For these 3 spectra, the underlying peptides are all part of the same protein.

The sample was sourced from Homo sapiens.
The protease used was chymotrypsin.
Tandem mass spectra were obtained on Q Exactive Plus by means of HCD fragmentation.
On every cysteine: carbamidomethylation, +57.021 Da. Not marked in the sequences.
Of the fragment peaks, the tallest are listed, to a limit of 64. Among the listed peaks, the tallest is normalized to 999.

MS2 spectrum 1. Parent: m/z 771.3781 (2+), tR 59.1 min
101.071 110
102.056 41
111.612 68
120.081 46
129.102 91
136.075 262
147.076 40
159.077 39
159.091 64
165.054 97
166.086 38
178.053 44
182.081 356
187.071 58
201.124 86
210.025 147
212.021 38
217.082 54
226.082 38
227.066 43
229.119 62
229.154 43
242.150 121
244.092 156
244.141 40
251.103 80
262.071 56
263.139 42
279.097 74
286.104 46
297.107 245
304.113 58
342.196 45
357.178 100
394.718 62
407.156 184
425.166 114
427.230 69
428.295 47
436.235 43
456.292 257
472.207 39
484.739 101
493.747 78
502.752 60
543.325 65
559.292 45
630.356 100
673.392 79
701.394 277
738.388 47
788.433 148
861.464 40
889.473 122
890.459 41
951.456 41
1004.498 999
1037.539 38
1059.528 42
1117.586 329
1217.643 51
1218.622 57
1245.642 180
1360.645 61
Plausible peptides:
* SRIVSSASTDLQDY | 0.99
Ions assigned: y(1)+ 182.081, y(2)+ 297.107, y(3)+ 425.166, b(2)+ 244.141, b(4)+ 456.292, b(5)+ 543.325, b(6)+ 630.356, b(7)+ 701.394, b(8)+ 788.433, b(8)++ 394.718, b(9)+ 889.473, b(10)+ 1004.498, b(10)++ 502.752, b(11)+ 1117.586, b(11)++ 559.292, b(12)+ 1245.642, y(2)-H2O+ 279.097, y(3)-H2O+ 407.156, b(7)-H2O++ 342.196, b(9)-H2O++ 436.235, b(10)-H2O++ 493.747, a(4)+ 428.295, a(12)+ 1217.643, internal SA 159.077, internal DL-CO 201.124, internal TD 217.082, internal DL 229.119, internal LQ 242.150, internal QD 244.092, internal STD-H2O 286.104, internal STD 304.113, internal DLQ 357.178, internal DLQD 472.207, imm Q 101.071, imm Y 136.075

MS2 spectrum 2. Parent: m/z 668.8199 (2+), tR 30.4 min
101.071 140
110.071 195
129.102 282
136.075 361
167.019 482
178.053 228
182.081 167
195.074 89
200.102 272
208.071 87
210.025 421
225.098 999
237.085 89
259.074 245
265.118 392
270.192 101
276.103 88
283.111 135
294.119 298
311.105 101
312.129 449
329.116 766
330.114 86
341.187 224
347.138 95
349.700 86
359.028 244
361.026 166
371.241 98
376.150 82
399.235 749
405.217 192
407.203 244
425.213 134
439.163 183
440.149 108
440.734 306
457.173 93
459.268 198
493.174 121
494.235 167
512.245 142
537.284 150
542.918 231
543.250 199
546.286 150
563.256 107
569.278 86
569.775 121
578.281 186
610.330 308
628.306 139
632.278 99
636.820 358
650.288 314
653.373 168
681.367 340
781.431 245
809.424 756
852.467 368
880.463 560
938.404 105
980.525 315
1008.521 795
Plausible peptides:
* RLEPNAQAQM[+15.9949]Y | 0.99
Ions assigned: y(1)+ 182.081, y(2)+ 329.116, y(3)+ 457.173, y(8)+ 938.404, b(2)+ 270.192, b(3)+ 399.235, b(5)+ 610.330, b(6)+ 681.367, b(6)++ 341.187, b(7)+ 809.424, b(7)++ 405.217, b(8)+ 880.463, b(8)++ 440.734, b(9)+ 1008.521, b(10)++ 578.281, y(2)-CH4SO+ 265.118, y(2)-H2O+ 311.105, y(3)-H2O+ 439.163, y(3)-NH3+ 440.149, b(10)-H2O++ 569.278, a(3)+ 371.241, a(6)+ 653.373, a(7)+ 781.431, a(8)+ 852.467, a(9)+ 980.525, p-CH4SO++ 636.820, internal AQM[+15.9949] 347.138, imm Q 101.071, imm Y 136.075

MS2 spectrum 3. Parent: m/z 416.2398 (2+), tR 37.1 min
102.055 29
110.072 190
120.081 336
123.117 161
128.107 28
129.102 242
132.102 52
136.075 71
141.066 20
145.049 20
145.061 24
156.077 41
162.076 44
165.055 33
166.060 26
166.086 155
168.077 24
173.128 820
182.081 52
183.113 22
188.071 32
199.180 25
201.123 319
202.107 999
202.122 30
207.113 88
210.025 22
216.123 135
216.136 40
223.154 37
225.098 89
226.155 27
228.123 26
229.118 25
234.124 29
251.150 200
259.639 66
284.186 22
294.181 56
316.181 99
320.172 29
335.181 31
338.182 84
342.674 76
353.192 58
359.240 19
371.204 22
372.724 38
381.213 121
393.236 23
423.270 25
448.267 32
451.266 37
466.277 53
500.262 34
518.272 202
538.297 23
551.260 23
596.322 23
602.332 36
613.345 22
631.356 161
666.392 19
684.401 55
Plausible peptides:
* SLLHSKF | 0.99
Ions assigned: y(1)+ 166.086, y(2)+ 294.181, y(3)+ 381.213, y(4)+ 518.272, y(4)++ 259.639, y(5)+ 631.356, y(5)++ 316.181, y(6)++ 372.724, b(2)+ 201.123, b(4)+ 451.266, b(5)+ 538.297, b(6)+ 666.392, y(4)-H2O+ 500.262, y(5)-H2O+ 613.345, b(2)-H2O+ 183.113, a(2)+ 173.128, a(4)+ 423.270, internal LH-CO 223.154, internal HS 225.098, internal LH 251.150, internal LHS-H2O 320.172, internal HSK-H2O 335.181, internal LHS 338.182, internal HSK 353.192, internal LHSK 466.277, imm H 110.072, imm F 120.081

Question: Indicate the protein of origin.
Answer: AP-2 complex subunit alpha-1 (AP2A1, O95782).

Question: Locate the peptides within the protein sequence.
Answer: SRIVSSASTDLQDY (234-247), SLLHSKF (524-530), RLEPNAQAQMY (944-954).

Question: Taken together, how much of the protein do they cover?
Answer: 32 of 977 residues (3%).